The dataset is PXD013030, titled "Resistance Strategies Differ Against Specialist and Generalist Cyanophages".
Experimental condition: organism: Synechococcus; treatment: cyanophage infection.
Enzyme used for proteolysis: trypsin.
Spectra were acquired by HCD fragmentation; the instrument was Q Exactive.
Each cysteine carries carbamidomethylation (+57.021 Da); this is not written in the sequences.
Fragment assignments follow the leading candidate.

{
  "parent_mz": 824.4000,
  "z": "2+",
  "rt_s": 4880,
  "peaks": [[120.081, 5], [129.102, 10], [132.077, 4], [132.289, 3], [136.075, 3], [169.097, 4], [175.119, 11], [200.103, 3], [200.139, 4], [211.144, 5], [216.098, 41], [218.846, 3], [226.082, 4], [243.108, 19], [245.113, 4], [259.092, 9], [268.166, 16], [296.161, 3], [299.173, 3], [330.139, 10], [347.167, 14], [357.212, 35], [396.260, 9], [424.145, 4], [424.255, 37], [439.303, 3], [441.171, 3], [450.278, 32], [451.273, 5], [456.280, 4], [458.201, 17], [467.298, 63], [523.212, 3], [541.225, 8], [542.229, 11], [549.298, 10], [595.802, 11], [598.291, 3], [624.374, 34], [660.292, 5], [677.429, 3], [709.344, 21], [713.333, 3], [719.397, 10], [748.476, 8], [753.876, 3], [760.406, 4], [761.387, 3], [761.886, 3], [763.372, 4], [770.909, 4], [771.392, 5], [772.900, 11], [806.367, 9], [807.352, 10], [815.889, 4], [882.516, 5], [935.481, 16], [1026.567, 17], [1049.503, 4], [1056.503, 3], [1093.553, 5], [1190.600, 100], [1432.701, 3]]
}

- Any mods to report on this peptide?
  No.

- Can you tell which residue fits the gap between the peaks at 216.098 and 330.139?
  The spacing of 114.041 matches asparagine (N), whose residue mass is 114.043.

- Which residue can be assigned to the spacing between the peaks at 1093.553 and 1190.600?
  With a residue mass of 97.053, proline (P) matches the gap of 97.047.

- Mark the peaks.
  175.119 = y1 +R; 549.298 = y5; 719.397 = y7 +AV; 935.481 = y9 +SE; 1093.553 = y11 +SA; 1190.600 = y12 +P; 595.802 = y12++; 1432.701 = y14 +NQ; 216.098 = b2 +SQ; 330.139 = b3 +N; 458.201 = b4 +Q; 441.171 = b4-NH3; 815.889 = p-NH3++; 357.212 = internal AVVS

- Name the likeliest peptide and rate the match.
  SQNQPSASEAVVSSTR
Confidence: 0.99
Could also be: none

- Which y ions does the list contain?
  y1, y5, y7, y9, y11, y12 and y14.

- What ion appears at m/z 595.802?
  The peak at m/z 595.802 is the ion y12++, which here means the last 12 residues (PSASEAVVSSTR), charge 2+.